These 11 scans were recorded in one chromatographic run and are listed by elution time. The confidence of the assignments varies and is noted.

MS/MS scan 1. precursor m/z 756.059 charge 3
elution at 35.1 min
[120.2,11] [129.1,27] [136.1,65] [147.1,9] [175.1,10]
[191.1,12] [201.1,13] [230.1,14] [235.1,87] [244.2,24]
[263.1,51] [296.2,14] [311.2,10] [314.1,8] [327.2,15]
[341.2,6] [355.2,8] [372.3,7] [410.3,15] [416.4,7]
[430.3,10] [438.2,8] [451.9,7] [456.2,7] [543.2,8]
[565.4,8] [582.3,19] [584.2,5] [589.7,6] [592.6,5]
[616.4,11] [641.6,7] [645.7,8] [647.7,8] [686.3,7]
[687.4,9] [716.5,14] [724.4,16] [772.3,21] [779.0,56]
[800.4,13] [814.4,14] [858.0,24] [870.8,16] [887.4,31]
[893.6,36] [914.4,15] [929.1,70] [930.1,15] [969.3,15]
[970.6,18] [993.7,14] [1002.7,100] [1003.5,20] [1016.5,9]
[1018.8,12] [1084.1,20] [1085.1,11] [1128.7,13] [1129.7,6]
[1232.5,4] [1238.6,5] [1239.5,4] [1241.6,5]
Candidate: VYFAADEQTLLKN[Deamidated]GNQTKPK - 90%; else VYFAADEQTLLKNGN[Deamidated]QTKPK - 5%
The peaks do not settle the modification site.
Elemental formula: C101H160N26O33
Matched intensity: 56%
Backbone bonds with an ion: 13 of 19
Interpreted peaks, taking the likeliest candidate:
y1 147.1
y2 244.2
y3 372.3
y7 772.3
y8 887.4
y10 1128.7
y11 1241.6
y14++ 800.4
y15++ 858.0
y16++ 893.6
y17++ 929.1
y18++ 1002.7
y19++ 1084.1
b2 263.1
b3 410.3
y1-H2O 129.1
y3-NH3 355.2
y4-NH3 456.2
a2 235.1
imm Y 136.1
y10 13C 1129.7

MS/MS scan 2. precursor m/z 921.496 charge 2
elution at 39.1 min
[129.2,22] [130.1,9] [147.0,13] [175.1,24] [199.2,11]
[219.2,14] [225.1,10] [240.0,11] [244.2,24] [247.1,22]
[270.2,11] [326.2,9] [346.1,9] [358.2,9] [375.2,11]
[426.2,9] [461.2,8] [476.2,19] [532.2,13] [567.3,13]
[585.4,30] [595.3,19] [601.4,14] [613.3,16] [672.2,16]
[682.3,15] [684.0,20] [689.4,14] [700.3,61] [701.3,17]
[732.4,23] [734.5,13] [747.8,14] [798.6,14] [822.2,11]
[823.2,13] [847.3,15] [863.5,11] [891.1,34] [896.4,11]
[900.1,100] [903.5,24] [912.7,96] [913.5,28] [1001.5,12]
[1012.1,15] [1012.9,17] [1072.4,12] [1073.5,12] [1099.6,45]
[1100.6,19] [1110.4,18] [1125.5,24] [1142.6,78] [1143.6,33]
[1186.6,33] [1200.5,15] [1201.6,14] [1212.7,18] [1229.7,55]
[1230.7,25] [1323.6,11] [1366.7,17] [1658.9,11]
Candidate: VFQTHSPVVDSISVK[Carbamyl]R - 90%
Elemental formula: C81H132N24O25
Matched intensity: 50%
Backbone bonds with an ion: 11 of 15
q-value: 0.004
Interpreted peaks:
y1 175.1
y2 346.1
y4 532.2
y6 732.4
y7 847.3
y10 1142.6
y11 1229.7
y12 1366.7
y12++ 684.0
y13++ 734.5
y14++ 798.6
b2 247.1
b3 375.2
b4 476.2
b5 613.3
b6 700.3
b8 896.4
b10 1110.4
y11-NH3 1212.7
b3-NH3 358.2
b5-H2O 595.3
b6-H2O 682.3
a2 219.2
parent-H2O++ 912.7
b6 13C 701.3
y10 13C 1143.6
y11 13C 1230.7

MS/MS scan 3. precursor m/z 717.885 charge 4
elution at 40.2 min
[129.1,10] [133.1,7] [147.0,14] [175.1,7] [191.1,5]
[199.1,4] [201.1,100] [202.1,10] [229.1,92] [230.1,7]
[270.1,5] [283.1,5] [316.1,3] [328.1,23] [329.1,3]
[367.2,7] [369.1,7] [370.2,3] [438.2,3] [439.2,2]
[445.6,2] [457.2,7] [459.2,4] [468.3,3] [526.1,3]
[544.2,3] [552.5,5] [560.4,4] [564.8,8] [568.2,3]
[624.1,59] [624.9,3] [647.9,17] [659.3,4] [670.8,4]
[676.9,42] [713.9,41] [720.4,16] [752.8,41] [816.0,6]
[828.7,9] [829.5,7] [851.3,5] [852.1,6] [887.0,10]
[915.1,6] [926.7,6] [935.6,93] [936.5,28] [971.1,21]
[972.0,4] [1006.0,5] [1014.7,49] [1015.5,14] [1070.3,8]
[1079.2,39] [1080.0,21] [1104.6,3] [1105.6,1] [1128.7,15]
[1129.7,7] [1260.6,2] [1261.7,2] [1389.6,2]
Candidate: [Carbamyl]-RGAESILAASAPPQHQERPGAVAIGSVR - 40%
Interpreted peaks:
y1 175.1
y16++ 851.3
y18++ 935.6
y18+++ 624.1
y20++ 1014.7
y20+++ 676.9
b2++ 129.1
b3 328.1
b4 457.2
b5 544.2
b5-H2O 526.1
a2 or b4++ 229.1

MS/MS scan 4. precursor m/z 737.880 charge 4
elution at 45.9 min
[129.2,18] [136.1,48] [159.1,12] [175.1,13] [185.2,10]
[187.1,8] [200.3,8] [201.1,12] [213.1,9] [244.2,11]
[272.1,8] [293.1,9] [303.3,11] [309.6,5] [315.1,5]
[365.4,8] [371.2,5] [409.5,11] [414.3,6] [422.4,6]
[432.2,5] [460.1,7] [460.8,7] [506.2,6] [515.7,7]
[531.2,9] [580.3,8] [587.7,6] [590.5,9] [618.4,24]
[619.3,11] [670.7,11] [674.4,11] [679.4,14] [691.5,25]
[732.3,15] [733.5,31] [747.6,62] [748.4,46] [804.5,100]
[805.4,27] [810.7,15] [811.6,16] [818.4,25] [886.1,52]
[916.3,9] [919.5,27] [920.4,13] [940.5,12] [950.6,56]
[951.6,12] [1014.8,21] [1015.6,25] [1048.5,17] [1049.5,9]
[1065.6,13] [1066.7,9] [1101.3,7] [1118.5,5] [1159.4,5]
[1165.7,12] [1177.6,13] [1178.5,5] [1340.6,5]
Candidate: AITEQ[Deamidated]RRPASEAALLYEETAESVEKR - 50%; else AITEQRRPASEAALLYEETAESVEKR as its M+1 isotope - 30%
Interpreted peaks, taking the likeliest candidate:
y1 175.1
y2 303.3
y3 432.2
y4 531.2
y5 618.4
y5++ 309.6
y7 818.4
y8 919.5
y8++ 460.1
y9 1048.5
y10 1177.6
y11 1340.6
y11++ 670.7
b2 185.2
b16++ 886.1
b18++ 1015.6
y3-H2O 414.3
parent-H2O++++ 733.5
imm Y 136.1
y5 13C 619.3
y8 13C 920.4
y9 13C 1049.5
y10 13C 1178.5

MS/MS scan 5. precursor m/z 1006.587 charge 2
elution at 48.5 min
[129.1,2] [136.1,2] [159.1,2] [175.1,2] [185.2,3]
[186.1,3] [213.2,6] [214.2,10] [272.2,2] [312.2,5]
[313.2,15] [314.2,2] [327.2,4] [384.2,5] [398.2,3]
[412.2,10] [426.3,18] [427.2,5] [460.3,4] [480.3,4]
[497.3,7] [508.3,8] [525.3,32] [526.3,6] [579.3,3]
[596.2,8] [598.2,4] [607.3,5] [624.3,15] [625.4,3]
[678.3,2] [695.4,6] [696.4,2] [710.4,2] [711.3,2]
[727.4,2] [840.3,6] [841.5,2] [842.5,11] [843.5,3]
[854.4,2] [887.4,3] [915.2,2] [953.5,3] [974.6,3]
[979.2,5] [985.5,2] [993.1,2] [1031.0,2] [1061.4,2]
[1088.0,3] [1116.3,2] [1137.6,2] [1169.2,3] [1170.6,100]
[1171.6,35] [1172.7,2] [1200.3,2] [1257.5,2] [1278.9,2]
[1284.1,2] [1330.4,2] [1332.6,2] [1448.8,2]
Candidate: no confident match

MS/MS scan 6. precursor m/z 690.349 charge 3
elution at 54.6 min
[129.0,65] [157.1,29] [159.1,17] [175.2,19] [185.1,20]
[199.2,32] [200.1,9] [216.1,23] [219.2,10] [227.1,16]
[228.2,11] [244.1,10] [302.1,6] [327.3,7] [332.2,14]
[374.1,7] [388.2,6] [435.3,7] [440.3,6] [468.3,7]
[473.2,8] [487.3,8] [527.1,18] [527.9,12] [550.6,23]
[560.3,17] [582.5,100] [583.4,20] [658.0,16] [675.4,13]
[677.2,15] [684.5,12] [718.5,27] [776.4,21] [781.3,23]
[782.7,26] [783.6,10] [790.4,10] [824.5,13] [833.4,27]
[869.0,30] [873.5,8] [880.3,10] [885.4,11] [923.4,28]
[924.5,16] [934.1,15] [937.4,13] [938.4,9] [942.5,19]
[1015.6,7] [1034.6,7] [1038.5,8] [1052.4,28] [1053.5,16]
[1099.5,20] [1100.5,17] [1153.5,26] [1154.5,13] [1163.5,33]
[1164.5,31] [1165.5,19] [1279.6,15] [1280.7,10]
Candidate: ALM[Oxidation]ATEGVNIEFTDSGIKR as its M+1 isotope - 85%
Elemental formula: C88H146N24O31S
Matched intensity: 35%
Backbone bonds with an ion: 13 of 18
Interpreted peaks:
y1 175.2
y4 473.2
y5 560.3
y6 675.4
y7 776.4
y8 923.4
y9 1052.4
y11 1279.6
y13++ 718.5
y14++ 782.7
y15++ 833.4
y16++ 869.0
y17++ 942.5
b2 185.1
b3 332.2
y15-H2O++ 824.5
b9-H2O 885.4
a2 or y1-H2O 157.1
y8 13C 924.5
y9 13C 1053.5
y11 13C 1280.7

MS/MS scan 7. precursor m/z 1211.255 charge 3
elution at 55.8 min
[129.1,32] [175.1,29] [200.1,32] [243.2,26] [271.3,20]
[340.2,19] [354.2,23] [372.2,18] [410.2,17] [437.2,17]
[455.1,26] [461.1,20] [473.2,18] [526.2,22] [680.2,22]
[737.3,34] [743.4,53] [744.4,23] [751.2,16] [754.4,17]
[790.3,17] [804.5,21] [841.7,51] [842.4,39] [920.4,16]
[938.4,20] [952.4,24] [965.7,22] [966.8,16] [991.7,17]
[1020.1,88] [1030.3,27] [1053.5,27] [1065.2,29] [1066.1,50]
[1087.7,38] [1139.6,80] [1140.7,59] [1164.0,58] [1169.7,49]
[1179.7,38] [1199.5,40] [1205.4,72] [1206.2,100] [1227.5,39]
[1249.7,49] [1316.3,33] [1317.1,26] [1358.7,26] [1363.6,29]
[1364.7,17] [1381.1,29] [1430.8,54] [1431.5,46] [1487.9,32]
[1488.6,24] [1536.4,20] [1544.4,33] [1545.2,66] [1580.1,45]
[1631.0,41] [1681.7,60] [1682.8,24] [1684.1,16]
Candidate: AAGATTANITQAIEQMRGGESVN[Deamidated]DQGAEDQRQALK as its M+1 isotope - 75%
Interpreted peaks:
y6 743.4
y12 1358.7
y12++ 680.2
y13++ 737.3
y18++ 952.4
y24++ 1316.3
y26++ 1430.8
y28++ 1544.4
y29++ 1580.1
b3 200.1
b4 271.3
b5 372.2
b6 473.2
y1-H2O 129.1
b5-H2O 354.2
b6-H2O 455.1
b7-H2O 526.2
b9-NH3 754.4
b25-H2O++ 1249.7
y2-NH3 or a4 243.2
y19++ or b21++ 1030.3
b12-H2O or y29+++ 1053.5
y6 13C 744.4

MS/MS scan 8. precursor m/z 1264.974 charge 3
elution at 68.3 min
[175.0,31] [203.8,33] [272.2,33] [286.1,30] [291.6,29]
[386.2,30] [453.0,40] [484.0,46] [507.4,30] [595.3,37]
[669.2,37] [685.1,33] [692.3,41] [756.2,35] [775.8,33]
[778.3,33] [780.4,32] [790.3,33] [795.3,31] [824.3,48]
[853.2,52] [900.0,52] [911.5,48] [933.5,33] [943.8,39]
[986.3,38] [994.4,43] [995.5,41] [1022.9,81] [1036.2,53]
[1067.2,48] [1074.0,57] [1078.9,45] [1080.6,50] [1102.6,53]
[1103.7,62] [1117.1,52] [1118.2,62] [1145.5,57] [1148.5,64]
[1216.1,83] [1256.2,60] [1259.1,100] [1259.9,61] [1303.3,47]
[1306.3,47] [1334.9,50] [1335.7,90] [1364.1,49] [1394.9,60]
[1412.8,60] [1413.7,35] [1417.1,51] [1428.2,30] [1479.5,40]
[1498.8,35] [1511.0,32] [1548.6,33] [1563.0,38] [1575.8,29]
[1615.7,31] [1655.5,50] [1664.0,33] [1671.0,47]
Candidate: GDFFPPERPQQ[Deamidated]LPHGLGGIGMGLGPGGQPIDANHLSK - 40%; else GDFFPPERPQ[Deamidated]QLPHGLGGIGMGLGPGGQPIDANHLSK - 40%
The peaks do not settle the modification site.
Interpreted peaks, taking the likeliest candidate:
y6 669.2
y9 994.4
y23++ 1074.0
y32++ 1615.7
y33++ 1664.0
b7 790.3
b19++ 1022.9
b21++ 1117.1
b22++ 1145.5
b31++ 1563.0
b33++ 1655.5
b15++ or b25+++ 853.2
parent-H2O+++ 1259.1

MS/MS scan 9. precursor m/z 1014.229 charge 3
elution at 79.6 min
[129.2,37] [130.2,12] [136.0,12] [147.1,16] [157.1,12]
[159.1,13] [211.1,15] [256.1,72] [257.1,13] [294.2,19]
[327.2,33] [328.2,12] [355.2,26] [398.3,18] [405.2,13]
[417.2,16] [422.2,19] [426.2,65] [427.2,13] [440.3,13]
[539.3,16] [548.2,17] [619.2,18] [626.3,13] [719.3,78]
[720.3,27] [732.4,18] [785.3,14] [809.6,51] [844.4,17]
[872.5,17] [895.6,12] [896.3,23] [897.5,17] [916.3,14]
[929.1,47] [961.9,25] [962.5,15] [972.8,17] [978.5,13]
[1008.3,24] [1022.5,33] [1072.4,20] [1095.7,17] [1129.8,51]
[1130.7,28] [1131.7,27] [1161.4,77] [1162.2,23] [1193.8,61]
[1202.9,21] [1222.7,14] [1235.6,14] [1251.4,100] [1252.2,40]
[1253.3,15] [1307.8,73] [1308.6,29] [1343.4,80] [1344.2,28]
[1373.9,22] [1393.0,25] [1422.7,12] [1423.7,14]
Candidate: none found

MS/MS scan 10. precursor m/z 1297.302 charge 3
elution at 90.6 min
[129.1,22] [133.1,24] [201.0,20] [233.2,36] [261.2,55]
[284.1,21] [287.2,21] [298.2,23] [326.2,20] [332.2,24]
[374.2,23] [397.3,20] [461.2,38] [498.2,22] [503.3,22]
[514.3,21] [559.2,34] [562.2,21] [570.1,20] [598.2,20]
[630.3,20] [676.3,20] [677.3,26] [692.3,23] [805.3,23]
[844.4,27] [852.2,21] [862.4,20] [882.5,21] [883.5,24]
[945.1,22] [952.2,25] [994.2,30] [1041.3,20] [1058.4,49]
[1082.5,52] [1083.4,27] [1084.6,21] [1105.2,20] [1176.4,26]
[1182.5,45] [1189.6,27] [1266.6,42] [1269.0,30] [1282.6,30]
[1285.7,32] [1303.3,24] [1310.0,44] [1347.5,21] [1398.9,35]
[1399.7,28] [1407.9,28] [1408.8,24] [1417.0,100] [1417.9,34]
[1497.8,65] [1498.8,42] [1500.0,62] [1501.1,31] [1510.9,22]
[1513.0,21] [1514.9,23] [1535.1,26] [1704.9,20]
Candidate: FLAETDQGPVP[Oxidation]VEITAVEDDHVVVDGNHM[Oxidation]LAGQNLK - 20%; else FLAETDQGPVPVEITAVEDDH[Oxidation]VVVDGNHM[Oxidation]LAGQNLK - 10%
The peaks do not settle the modification site.
Interpreted peaks, taking the likeliest candidate:
y3 374.2
y5 559.2
y6 630.3
y9++ 514.3
y22++ 1189.6
y26++ 1417.0
y26+++ 945.1
y28++ 1514.9
b2 261.2
b3 332.2
b4 461.2
b5 562.2
b6 677.3
b7 805.3
b8 862.4
b10 1058.4
b14 1513.0
y1-H2O 129.1
y26-H2O++ 1407.9
b8-H2O 844.4
b10-NH3 1041.3
a2 233.2

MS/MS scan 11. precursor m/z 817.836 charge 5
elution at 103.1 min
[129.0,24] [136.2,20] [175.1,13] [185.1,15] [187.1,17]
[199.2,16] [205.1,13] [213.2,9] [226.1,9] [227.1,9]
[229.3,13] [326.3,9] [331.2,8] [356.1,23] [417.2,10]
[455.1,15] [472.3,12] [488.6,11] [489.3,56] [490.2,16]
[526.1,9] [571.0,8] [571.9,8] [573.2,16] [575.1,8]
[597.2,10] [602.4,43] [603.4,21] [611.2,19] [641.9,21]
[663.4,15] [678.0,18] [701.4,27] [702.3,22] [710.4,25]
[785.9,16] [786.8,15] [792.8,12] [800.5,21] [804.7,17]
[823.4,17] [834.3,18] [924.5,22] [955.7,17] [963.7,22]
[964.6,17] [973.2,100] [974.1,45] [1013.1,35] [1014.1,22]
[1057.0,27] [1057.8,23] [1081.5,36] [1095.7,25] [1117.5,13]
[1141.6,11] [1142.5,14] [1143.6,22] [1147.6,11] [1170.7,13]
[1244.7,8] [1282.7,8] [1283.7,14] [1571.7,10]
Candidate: FGINENMTHVEKGLPEEVIPDLAEHLQAGIVVLGTVGR as its M+3 isotope - 85%
Elemental formula: C181H293N49O56S
Matched intensity: 44%
Backbone bonds with an ion: 15 of 37
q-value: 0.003
Interpreted peaks:
y1 175.1
y3 331.2
y5 489.3
y6 602.4
y7 701.4
y8 800.5
y13 1282.7
y13++ 641.9
y14++ 710.4
y18++ 924.5
y19++ 973.2
b2 205.1
b14++ 785.9
b15++ 834.3
b17++ 963.7
b18++ 1013.1
y5-NH3 472.3
b2-H2O 187.1
b10 or y22++ 1143.6
y5 13C 490.2
y6 13C 603.4

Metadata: Protein cleavage by trypsin. Which instrument and fragmentation? Orbitrap Fusion and HCD. Expect fragment mass errors of up to 0.5 m/z.